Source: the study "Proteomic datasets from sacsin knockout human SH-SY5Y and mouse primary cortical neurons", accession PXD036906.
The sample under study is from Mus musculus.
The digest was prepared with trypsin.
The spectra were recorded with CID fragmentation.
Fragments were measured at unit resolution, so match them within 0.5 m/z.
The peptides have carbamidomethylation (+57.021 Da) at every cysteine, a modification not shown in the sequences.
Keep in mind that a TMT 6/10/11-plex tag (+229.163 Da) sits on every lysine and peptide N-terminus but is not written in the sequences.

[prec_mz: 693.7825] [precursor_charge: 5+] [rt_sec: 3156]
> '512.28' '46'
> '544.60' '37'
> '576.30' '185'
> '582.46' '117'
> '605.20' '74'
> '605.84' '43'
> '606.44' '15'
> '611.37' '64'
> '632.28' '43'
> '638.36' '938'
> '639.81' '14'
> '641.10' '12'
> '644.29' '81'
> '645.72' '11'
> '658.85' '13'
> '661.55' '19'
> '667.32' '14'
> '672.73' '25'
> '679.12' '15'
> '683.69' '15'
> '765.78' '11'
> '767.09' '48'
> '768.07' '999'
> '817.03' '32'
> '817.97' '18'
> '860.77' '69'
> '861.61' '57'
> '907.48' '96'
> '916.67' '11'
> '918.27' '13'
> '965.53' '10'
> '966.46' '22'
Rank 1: TKGDTPASAAGDTLSVPAPAVQHEDTIK
How sure: probable
Modifications: only the fixed ones; Formula: C142[13C]12H253N36[15N]3O50; Calculated monoisotopic mass: 3463.8767 Da; Error: -0.2 ppm; Intensity explained: 37%; Bonds covered: 2 of 27; Observed mass: 3463.876 Da
Assigned peaks: 644.29 b9 2+, 768.07 y12 2+, 907.48 b15-H2O 2+ or y25 3+